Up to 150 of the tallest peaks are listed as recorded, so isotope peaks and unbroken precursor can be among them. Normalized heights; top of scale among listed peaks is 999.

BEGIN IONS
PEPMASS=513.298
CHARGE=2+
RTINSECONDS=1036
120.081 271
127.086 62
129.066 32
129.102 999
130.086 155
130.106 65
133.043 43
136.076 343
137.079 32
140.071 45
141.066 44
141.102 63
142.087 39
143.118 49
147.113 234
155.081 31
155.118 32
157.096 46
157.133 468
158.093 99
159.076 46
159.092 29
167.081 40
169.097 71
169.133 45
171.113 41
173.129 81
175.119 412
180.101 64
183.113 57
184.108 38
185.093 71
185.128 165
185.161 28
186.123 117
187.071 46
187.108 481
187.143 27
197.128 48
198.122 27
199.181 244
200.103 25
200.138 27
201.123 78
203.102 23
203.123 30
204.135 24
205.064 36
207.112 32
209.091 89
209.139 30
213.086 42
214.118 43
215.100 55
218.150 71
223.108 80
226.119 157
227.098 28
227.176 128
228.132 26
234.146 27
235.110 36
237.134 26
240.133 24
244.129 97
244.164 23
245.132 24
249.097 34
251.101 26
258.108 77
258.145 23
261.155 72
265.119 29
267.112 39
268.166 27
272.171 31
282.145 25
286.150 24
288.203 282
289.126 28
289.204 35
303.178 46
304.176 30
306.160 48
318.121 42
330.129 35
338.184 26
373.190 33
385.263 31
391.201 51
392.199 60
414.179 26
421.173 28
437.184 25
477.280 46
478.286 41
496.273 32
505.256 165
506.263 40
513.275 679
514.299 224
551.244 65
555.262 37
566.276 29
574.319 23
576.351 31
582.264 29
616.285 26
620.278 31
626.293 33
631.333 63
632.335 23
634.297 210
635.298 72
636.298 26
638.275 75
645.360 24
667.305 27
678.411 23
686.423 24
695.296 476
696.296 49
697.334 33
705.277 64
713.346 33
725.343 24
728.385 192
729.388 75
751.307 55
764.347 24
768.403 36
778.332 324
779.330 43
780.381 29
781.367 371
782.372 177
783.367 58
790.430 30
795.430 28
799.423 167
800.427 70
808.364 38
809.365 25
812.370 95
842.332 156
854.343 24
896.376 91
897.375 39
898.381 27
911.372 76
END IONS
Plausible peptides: {"IIAPGHVYR": 0.90}
Modified residues: none | Elemental formula: C48H76N14O11 | Calculated monoisotopic mass: 1024.5818 Da | Matched intensity: 15% | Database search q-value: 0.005
Ion assignments: 136.076 is imm(Y), 137.079 is imm(Y) isotope, 158.093 is y1-NH3+, 175.119 is y1+, 199.181 is a2+, 227.176 is b2+, 338.184 is y2+, 631.333 is y5+, 632.335 is y5+ isotope, 728.385 is y6+, 729.388 is y6+ isotope, 799.423 is y7+, 800.427 is y7+ isotope

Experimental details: The sample was digested using trypsin. How were the spectra acquired? On Q Exactive HF, using HCD.